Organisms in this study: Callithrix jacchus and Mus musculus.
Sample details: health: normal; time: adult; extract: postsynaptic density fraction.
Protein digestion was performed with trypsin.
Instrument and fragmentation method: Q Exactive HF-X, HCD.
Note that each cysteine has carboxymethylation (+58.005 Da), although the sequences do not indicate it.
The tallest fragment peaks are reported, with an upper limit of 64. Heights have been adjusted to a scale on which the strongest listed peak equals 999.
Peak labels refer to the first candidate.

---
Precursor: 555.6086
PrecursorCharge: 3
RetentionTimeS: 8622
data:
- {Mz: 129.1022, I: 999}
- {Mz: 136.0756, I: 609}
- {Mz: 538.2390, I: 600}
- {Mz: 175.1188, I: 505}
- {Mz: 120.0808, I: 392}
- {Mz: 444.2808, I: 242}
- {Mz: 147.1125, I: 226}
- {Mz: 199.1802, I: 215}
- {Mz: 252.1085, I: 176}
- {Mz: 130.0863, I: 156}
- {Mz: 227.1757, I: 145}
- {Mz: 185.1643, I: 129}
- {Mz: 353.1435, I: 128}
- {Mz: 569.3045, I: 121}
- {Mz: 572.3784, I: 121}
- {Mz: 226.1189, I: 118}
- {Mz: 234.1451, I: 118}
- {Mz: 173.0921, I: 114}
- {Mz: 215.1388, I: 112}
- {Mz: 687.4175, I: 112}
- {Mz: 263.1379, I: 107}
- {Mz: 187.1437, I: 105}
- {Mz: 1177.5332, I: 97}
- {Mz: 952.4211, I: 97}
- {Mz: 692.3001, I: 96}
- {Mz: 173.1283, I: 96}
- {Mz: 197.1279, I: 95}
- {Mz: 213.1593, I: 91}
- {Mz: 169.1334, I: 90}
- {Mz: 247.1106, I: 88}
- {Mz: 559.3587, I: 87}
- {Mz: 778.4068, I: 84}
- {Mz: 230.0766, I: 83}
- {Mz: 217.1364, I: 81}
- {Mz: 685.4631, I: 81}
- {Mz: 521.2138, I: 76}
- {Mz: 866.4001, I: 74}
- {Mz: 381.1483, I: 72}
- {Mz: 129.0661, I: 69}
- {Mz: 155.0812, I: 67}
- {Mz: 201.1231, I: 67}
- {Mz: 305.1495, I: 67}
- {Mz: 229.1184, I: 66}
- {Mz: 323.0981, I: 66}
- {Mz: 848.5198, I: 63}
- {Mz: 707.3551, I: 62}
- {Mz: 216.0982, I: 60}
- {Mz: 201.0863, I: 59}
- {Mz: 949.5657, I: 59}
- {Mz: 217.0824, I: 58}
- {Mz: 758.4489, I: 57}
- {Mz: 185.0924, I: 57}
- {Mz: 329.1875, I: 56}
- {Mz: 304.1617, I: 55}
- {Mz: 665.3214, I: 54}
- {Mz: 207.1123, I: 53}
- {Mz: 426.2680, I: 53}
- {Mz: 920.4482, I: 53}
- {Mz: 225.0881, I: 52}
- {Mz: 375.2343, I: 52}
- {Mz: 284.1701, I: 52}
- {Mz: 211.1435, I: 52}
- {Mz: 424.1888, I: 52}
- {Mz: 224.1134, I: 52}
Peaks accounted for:
immonium Y 136.08
y1 175.12
y9 1177.53
y7 952.42
y5 692.30
b5-H2O^2 284.17
Top hit: YPVKPQPYEEQMR
Conf.: very likely
PTMs: none; Chemical formula: C75H113N19O22S; Monoisotopic mass: 1663.8028 Da; Error: +0.7 ppm; Share of listed intensity explained: 17%; Backbone bonds with an ion: 4 of 12; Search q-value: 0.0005; Neutral mass: 1663.804 Da
Looks chimeric with: KLATATETYIKPISK/3 at m/z 555.33, with y1 147.11, y2 234.15, y4 444.28, y5 572.38, y6 685.46, y7 848.52, y8 949.57